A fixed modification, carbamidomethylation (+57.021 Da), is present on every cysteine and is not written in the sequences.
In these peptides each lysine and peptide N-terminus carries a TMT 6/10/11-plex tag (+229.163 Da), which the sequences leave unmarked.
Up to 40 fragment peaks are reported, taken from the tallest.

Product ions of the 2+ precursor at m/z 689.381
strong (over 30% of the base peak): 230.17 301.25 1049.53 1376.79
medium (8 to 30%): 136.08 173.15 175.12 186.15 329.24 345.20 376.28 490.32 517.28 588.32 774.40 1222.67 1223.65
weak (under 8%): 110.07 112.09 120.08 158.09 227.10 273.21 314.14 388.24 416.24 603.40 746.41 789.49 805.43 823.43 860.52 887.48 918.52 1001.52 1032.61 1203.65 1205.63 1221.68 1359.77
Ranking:
* VPESYLLGDR (prob. 99%)
Molecular formula: C59[13C]4H101N14[15N]O19
Theoretical neutral mass: 1376.7503 Da
Intensity explained: 49%
Bonds covered: 5 of 9
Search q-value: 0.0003
Protein: ABC-type transporter, periplasmic component (H16_A2383, Q0K943)
Protein's organism: Cupriavidus necator
Observed mass: 1376.747 Da
Order taken from the database: P2-E3, S4-Y5, L7-D9
Fragment assignments: 175.12 y1; 823.43 y7; 1049.53 y9; 329.24 b1; 805.43 b5; 918.52 b6; 1203.65 b9; 158.09 y1-NH3; 301.25 a1; 314.14 int PES; 112.09 imm. R-NH3; 136.08 imm. Y; 230.17 tag ion

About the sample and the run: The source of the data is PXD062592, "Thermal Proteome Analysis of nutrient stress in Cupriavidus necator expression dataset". The sample was obtained from Cupriavidus necator H16. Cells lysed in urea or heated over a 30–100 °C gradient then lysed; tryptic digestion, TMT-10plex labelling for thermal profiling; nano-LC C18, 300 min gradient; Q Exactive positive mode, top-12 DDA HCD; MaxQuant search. Sample details: strain: H16; material: cells. The protein sample was treated with trypsin for digestion. The instrument was Q Exactive. These are deconvoluted peaks, so an ion of higher charge, the precursor included, can appear at its 1+ m/z.